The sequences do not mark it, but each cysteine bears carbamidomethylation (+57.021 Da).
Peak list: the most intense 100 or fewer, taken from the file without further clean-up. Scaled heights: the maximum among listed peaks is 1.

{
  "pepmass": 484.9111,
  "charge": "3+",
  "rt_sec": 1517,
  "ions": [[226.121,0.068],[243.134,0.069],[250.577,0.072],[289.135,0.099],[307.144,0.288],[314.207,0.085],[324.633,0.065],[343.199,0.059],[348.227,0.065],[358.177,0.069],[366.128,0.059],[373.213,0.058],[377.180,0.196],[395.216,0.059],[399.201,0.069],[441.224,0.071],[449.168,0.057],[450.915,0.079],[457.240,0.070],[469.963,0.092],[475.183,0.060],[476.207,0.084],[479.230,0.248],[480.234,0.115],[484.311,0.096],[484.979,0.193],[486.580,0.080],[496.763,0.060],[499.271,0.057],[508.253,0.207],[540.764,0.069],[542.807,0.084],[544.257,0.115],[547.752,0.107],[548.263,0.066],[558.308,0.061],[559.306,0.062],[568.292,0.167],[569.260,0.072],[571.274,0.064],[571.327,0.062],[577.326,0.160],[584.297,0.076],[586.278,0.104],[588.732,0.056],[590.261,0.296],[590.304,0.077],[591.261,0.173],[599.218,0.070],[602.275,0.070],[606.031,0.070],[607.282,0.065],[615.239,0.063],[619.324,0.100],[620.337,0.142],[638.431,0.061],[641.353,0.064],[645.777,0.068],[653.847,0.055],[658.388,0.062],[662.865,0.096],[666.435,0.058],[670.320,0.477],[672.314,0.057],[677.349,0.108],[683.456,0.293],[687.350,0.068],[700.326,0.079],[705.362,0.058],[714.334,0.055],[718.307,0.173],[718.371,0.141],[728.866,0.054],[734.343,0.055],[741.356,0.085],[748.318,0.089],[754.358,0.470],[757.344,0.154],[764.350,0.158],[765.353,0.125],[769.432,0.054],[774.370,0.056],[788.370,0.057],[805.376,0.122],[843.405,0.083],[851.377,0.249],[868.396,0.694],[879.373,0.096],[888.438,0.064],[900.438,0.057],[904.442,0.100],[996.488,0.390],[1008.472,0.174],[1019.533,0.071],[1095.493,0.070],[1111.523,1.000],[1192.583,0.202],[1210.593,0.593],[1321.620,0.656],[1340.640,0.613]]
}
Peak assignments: 1111.523 [y9]; 868.396 [y7]; 1321.620 [y11-H2O]; 1210.593 [y10]; 670.320 [y11++]; 754.358 [y6]; 996.488 [y8]; 590.261 [y5-NH3]; 307.144 [y2]; 851.377 [y7-NH3]; 479.230 [y4]; 1192.583 [y10-H2O]; 377.180 [int. FQT]; 591.261 [y5-NH3 M+1]; 480.234 [y4 M+1]; 547.752 [y9-NH3++]; 289.135 [y2-H2O]; 314.207 [a3]; 457.240 [int. VDKN]; 243.134 [b2]; 607.282 [y5]; 343.199 [int. VDK]
Call: IEVDKNFQTACK
Estimated probability: 99%
PTMs: only the fixed ones
Precursor error: +2.5 ppm
Matched intensity: 47%
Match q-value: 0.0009
Precursor neutral mass: 1451.711 Da

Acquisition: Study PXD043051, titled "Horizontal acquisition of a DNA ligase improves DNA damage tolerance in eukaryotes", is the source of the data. Sampled organism(s): Adineta vaga. Proteins were subjected to digestion with trypsin. The peptides were measured on timsTOF Pro.